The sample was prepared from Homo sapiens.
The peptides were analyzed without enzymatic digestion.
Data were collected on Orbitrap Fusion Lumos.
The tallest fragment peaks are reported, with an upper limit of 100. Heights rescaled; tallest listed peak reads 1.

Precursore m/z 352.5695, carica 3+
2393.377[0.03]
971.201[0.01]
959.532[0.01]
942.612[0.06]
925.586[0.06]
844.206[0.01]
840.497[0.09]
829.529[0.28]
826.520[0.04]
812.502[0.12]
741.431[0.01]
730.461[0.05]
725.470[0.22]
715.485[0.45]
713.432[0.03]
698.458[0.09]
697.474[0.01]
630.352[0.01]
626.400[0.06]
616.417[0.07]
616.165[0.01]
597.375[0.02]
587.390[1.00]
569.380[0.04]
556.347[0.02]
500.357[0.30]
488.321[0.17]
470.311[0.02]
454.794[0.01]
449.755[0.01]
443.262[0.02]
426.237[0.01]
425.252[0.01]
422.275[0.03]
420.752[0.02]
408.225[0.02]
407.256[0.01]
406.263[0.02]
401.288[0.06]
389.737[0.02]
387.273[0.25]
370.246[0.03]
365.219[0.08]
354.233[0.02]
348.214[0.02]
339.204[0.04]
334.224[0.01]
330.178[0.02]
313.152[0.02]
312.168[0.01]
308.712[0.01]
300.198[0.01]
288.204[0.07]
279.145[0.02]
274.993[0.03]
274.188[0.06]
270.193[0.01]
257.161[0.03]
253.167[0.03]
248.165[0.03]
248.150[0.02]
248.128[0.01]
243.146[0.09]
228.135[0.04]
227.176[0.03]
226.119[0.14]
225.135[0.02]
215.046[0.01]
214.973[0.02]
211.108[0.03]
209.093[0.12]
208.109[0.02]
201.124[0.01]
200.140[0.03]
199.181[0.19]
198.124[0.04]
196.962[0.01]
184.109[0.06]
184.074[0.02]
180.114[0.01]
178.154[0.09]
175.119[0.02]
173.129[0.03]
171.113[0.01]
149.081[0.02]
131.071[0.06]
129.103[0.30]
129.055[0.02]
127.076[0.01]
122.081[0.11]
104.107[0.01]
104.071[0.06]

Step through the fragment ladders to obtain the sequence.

The precursor at m/z 352.5695, charge 3+, has a neutral mass of 1054.687 Da.

y series, read from the C-terminus, beginning at water plus a proton (19.018):
y2 274.188: +255.170 = maybe R + V; order not shown
y3 387.273: +113.085 = L/I
y4 500.357: +113.084 = L/I
y5 587.390: +87.033 = S
y6 715.485: +128.095 = K
y7 829.529: +114.044 = N
y8 942.612: +113.083 = L/I
From the last y ion up to MH+: 113.08 = L/I

b series, read from the N-terminus, beginning at a proton (1.007):
b2 227.176: +226.169 = a mass that would fit L/I + L/I
b? 556.347: +329.171 = an unresolved gap

Combined: LLNKSLL[gap 255.170]. These steps give only the mass of each gap. Read L as L or I.

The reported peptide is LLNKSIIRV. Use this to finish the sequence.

255.170: RV, 255.170 by calculation
The peptide's calculated mass is 1054.686 Da.

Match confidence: firm, 99%
Assigned peaks: 274.188: y2, 387.273: y3, 500.357: y4, 587.390: y5, 715.485: y6, 829.529: y7, 942.612: y8, 227.176: b2, 556.347: b5, 257.161: y2-NH3, 370.246: y3-NH3, 569.380: y5-H2O, 697.474: y6-H2O, 698.458: y6-NH3, 812.502: y7-NH3, 406.263: y7-H2O++, 925.586: y8-NH3, 199.181: a2, 173.129: internal SI-CO, 200.140: internal LN-CO, 201.124: internal SI, 228.135: internal LN, 243.146: internal NK, 270.193: internal IR, 312.168: internal NKS-H2O, 330.178: internal NKS, 443.262: internal LNKS, 470.311: internal SIIR